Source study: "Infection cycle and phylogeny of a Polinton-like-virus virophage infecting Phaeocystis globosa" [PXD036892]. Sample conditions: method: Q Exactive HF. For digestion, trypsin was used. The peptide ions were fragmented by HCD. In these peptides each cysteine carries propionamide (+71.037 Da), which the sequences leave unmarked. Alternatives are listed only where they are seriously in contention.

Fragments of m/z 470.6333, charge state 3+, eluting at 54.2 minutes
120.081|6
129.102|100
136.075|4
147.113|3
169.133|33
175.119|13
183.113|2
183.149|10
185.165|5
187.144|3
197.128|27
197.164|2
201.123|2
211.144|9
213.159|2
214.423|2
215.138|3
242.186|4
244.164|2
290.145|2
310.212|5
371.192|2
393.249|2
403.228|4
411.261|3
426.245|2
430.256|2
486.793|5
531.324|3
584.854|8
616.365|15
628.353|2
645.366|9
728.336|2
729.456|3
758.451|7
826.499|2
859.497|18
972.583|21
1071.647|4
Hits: {"IKPVITINKLDR": "firm, 99%"}
PTMs: none
Elemental formula: C64H116N18O17
Theoretical neutral mass: 1408.8766 Da
Precursor error: +1.1 ppm
Share of listed intensity explained: 33%
Bonds covered: 10 of 11
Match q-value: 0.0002
Observed mass: 1408.878 Da
Order taken from the database: I1-K2
Annotation: 175.12 is y1, 211.14 is b4-NH3²⁺, 242.19 is b2, 290.15 is y2, 310.21 is int(PVI), 403.23 is y3, 411.26 is int(PVIT), 430.26 is y7²⁺, 486.79 is y8²⁺, 531.32 is y4, 584.85 is y10²⁺, 645.37 is y5, 758.45 is y6, 859.50 is y7, 972.58 is y8, 1071.65 is y9